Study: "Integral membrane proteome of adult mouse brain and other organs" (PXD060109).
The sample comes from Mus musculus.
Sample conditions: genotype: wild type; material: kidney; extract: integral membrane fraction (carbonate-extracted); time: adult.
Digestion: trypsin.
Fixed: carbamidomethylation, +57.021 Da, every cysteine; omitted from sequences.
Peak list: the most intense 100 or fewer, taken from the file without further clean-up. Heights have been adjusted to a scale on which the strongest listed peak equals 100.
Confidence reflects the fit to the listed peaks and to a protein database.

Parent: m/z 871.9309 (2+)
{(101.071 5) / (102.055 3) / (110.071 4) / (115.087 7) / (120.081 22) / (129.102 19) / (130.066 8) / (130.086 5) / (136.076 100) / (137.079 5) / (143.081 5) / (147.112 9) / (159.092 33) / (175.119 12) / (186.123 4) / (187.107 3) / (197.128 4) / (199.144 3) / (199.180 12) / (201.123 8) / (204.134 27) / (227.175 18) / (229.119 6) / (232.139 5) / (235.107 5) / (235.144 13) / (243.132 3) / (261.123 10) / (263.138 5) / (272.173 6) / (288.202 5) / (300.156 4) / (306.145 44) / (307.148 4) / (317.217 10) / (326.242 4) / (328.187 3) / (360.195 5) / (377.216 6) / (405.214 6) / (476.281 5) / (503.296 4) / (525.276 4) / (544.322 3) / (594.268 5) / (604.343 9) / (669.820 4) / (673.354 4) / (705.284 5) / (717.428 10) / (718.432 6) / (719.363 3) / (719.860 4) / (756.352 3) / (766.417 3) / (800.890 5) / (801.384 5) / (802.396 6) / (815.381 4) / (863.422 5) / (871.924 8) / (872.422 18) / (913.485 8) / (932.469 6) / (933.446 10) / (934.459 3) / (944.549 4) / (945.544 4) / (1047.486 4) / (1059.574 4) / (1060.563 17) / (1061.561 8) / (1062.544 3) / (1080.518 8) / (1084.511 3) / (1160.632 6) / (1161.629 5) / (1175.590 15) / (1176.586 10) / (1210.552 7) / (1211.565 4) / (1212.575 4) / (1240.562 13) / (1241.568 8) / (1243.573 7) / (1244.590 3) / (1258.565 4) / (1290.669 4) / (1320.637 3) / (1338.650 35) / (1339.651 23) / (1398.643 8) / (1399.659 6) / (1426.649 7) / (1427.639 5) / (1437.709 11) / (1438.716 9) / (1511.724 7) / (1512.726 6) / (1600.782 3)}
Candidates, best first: no confident match
Neutral mass: 1741.847 Da